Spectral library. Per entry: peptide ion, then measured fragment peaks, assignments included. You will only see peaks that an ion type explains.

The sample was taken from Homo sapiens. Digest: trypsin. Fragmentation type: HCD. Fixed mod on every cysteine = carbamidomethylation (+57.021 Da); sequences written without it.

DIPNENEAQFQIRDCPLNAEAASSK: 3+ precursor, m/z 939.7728
102.055 [4] [immonium E]
120.081 [4] [immonium F]
129.102 [9] [y(1)-H2O]
147.113 [8] [y(1)]
184.108 [4] [PN-CO internal]
201.123 [30] [a(2)]
212.102 [15] [PN internal]
229.118 [5] [b(2)]
234.145 [5] [y(2)]
321.176 [7] [y(3)]
341.145 [13] [PNE internal]
463.248 [5] [y(5)]
584.229 [6] [PNENE internal]
709.832 [8] [y(13)++]
766.385 [6] [y(14)++]
777.378 [4] [y(8)]
830.400 [9] [y(15)++]
863.737 [100] [y(23)+++]
903.945 [21] [y(16)++]
959.446 [5] [y(17)-NH3++]
967.961 [9] [y(17)++]
987.495 [7] [y(10)]
1003.489 [31] [y(18)++]
1067.999 [8] [y(19)++]
1125.030 [16] [y(20)++]
1147.521 [5] [y(11)]
1180.547 [5] [y(21)-H2O++]
1181.030 [8] [y(21)-NH3++]
1189.555 [20] [y(21)++]
1246.567 [14] [y(22)++]
1286.571 [7] [b(11)]
1295.114 [22] [y(23)++]
Confidence in the match: very strong

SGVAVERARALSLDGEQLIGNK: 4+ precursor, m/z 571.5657
101.071 [19] [immonium Q]
102.055 [33] [immonium E]
117.066 [9] [a(2)]
129.102 [64] [y(1)-H2O]
130.086 [15] [y(1)-NH3]
145.061 [16] [b(2)]
147.113 [31] [y(1)]
187.071 [14] [GE internal]
226.119 [11] [b(3)-H2O]
244.129 [17] [b(3)]
261.155 [17] [y(2)]
301.149 [8] [y(3)-NH3]
318.177 [80] [y(3)]
431.260 [73] [y(4)]
544.345 [48] [y(5)]
590.333 [8] [b(12)-H2O++]
599.337 [22] [b(12)++]
655.379 [25] [y(6)-NH3]
672.404 [17] [y(6)]
680.711 [18] [y(19)+++]
713.393 [100] [b(14)++]
741.904 [97] [b(15)++]
797.423 [19] [b(16)-H2O++]
806.426 [96] [b(16)++]
861.442 [11] [b(17)-H2O++]
870.453 [66] [b(17)++]
926.998 [14] [b(18)++]
Confidence in the match: very strong